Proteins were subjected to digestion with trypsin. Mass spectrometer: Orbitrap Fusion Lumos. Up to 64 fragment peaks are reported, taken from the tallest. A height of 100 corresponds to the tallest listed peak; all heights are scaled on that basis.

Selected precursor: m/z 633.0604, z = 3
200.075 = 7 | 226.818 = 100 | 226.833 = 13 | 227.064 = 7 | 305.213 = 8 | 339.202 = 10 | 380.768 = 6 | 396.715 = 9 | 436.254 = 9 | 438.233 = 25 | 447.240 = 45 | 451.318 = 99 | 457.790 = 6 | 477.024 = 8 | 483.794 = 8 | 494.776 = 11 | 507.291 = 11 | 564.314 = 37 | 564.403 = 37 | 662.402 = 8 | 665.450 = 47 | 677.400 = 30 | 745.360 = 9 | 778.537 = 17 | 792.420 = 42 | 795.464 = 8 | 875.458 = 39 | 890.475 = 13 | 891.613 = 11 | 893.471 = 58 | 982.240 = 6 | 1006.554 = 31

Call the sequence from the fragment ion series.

Precursor m/z = 633.0604, charge = 3+, neutral mass = 1896.159 Da.

y-ion series, C-terminus onward, starting at 19.018 (water plus a proton):
y1 451.318: +432.300 = K(+304.21)
y2 564.403: +113.085 = L/I
y3 665.450: +101.047 = T
y4 778.537: +113.087 = L/I
y5 891.613: +113.076 = L/I
From the final y ion to the full peptide (MH+): 1005.55 = residues not identified by this step

b-ion series, N-terminus onward, starting at 1.007 (a proton):
b1 436.254: +435.247 = M with the terminal +304.21
b2 507.291: +71.037 = A
b3 564.314: +57.023 = G
b4 677.400: +113.086 = L/I
b5 792.420: +115.020 = D
b6 893.471: +101.051 = T
b7 1006.554: +113.083 = L/I

Match = [TMTpro]-MAGLDTLLLTIK[TMTpro], mass (calc.) = 1896.162 Da. Caveat: nothing in these steps tells L from I.

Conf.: firm
What each peak is:
- tag ion, 305.21
- y4-H2O^2+, 380.77
- b1, 436.25
- y1, 451.32
- b2, 507.29
- b3, 564.31
- y2, 564.40
- y3, 665.45
- b4, 677.40
- y4, 778.54
- b5, 792.42
- b6-H2O, 875.46
- y5, 891.61
- b6, 893.47
- b7, 1006.55